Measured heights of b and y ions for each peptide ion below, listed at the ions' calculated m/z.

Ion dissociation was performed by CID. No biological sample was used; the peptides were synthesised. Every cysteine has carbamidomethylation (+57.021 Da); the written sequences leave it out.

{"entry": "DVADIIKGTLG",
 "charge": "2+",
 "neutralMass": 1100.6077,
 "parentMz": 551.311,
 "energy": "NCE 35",
 "peaks": {"189.12": [8, "y2+"], "215.10": [13, "b2+"], "286.14": [8, "b3+"], "347.19": [15, "y4+"], "351.23": [1, "y7++"], "401.17": [15, "b4+"], "406.73": [1, "b8++"], "408.74": [1, "y8++"], "444.26": [6, "y9++"], "457.25": [8, "b9++"], "475.29": [25, "y5+"], "493.80": [3, "y10++"], "514.25": [100, "b5+"], "588.37": [62, "y6+"], "627.33": [37, "b6+"], "701.46": [17, "y7+"], "755.43": [25, "b7+"], "812.45": [1, "b8+"], "816.48": [22, "y8+"], "887.52": [48, "y9+"], "913.50": [28, "b9+"]}}

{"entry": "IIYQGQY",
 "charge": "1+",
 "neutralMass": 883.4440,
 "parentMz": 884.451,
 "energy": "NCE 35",
 "peaks": {"310.14": [2, "y2+"], "367.16": [6, "y3+"], "390.24": [5, "b3+"], "495.22": [24, "y4+"], "518.30": [20, "b4+"], "575.32": [23, "b5+"], "658.28": [100, "y5+"], "703.38": [82, "b6+"], "771.37": [3, "y6+"]}}

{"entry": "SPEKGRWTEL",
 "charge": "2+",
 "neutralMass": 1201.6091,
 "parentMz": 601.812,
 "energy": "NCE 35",
 "peaks": {"185.09": [6, "b2+"], "261.14": [3, "y2+"], "314.13": [19, "b3+"], "328.18": [6, "b6++"], "352.69": [7, "y5++"], "362.19": [3, "y3+"], "381.20": [6, "y6++"], "421.22": [3, "b7++"], "442.23": [25, "b4+"], "445.25": [13, "y7++"], "471.74": [72, "b8++"], "499.25": [7, "b5+"], "509.77": [16, "y8++"], "536.26": [100, "b9++"], "548.27": [13, "y4+"], "558.30": [31, "y9++"], "655.35": [7, "b6+"], "704.37": [6, "y5+"], "761.39": [70, "y6+"], "841.43": [6, "b7+"], "889.49": [28, "y7+"], "942.48": [9, "b8+"], "1018.53": [7, "y8+"], "1071.52": [4, "b9+"]}}

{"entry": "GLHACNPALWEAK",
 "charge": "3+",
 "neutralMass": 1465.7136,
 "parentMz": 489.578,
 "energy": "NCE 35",
 "peaks": {"171.11": [2, "b2+"], "218.15": [4, "y2+"], "267.14": [2, "y4++"], "323.68": [10, "y5++"], "327.14": [3, "b6++"], "347.19": [4, "y3+"], "375.67": [41, "b7++"], "407.73": [31, "y7++"], "411.19": [98, "b8++"], "464.75": [2, "y8++"], "467.73": [56, "b9++"], "533.27": [49, "y4+"], "539.24": [2, "b5+"], "544.76": [2, "y9++"], "560.77": [5, "b10++"], "625.29": [5, "b11++"], "646.36": [100, "y5+"], "648.81": [20, "y11++"], "653.28": [15, "b6+"], "660.81": [3, "b12++"], "717.39": [6, "y6+"], "814.45": [10, "y7+"], "821.37": [10, "b8+"], "934.46": [2, "b9+"]}}

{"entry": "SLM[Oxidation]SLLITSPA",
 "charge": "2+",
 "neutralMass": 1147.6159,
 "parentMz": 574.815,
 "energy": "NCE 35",
 "peaks": {"187.11": [19, "y2+"], "201.12": [2, "b2+"], "274.14": [10, "y3+"], "348.16": [1, "b3+"], "375.19": [16, "y4+"], "488.27": [86, "y5+"], "548.27": [18, "b5+"], "601.36": [17, "y6+"], "661.36": [100, "b6+"], "714.44": [2, "y7+"], "774.44": [26, "b7+"], "801.47": [2, "y8+"], "875.49": [16, "b8+"], "948.51": [2, "y9+"], "962.52": [19, "b9+"], "1061.59": [1, "y10+"]}}

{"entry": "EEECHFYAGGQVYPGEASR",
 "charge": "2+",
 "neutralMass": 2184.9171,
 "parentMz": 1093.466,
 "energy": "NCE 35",
 "peaks": {"333.19": [3, "y3+"], "462.23": [1, "y4+"], "519.25": [4, "y5+"], "616.30": [100, "y6+"], "685.22": [8, "b5+"], "779.37": [61, "y7+"], "819.89": [7, "y15++"], "832.29": [27, "b6+"], "878.44": [19, "y8+"], "899.90": [17, "y16++"], "964.42": [13, "y17++"], "995.36": [29, "b7+"], "1006.50": [7, "y9+"], "1028.94": [6, "y18++"], "1063.52": [18, "y10+"], "1066.39": [31, "b8+"], "1120.54": [67, "y11+"], "1123.41": [6, "b9+"], "1180.44": [5, "b10+"], "1191.58": [60, "y12+"], "1308.49": [13, "b11+"], "1354.64": [71, "y13+"], "1407.56": [38, "b12+"], "1501.71": [43, "y14+"], "1570.63": [80, "b13+"], "1638.77": [7, "y15+"], "1667.68": [2, "b14+"], "1853.74": [5, "b16+"], "1924.78": [3, "b17+"]}}

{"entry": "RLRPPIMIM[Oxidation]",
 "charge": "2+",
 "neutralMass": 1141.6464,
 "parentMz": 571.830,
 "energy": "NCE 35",
 "peaks": {"166.05": [6, "y1+"], "270.19": [3, "b2+"], "279.14": [8, "y2+"], "310.70": [3, "b5++"], "367.25": [11, "b6++"], "410.18": [4, "y3+"], "426.29": [31, "b3+"], "432.77": [36, "b7++"], "437.24": [2, "y7++"], "489.31": [100, "b8++"], "493.78": [3, "y8++"], "523.26": [3, "y4+"], "620.31": [2, "y5+"], "717.37": [40, "y6+"], "733.48": [2, "b6+"], "864.52": [6, "b7+"], "873.47": [2, "y7+"], "977.61": [18, "b8+"], "986.55": [6, "y8+"]}}

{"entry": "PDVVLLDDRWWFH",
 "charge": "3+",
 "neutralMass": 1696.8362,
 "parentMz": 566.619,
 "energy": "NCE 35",
 "peaks": {"213.09": [20, "b2+"], "303.15": [7, "y2+"], "312.16": [20, "b3+"], "411.22": [9, "b4+"], "416.21": [8, "y5++"], "473.72": [79, "y6++"], "489.22": [5, "y3+"], "512.28": [2, "b9++"], "524.31": [8, "b5+"], "531.23": [12, "y7++"], "587.78": [14, "y8++"], "605.32": [3, "b10++"], "637.39": [5, "b6+"], "644.32": [32, "y9++"], "675.30": [4, "y4+"], "693.85": [48, "y10++"], "698.36": [7, "b11++"], "743.39": [100, "y11++"], "752.42": [23, "b7+"], "771.89": [8, "b12++"], "800.90": [69, "y12++"], "831.40": [3, "y5+"], "946.43": [3, "y6+"], "1061.46": [2, "y7+"], "1209.63": [2, "b10+"]}}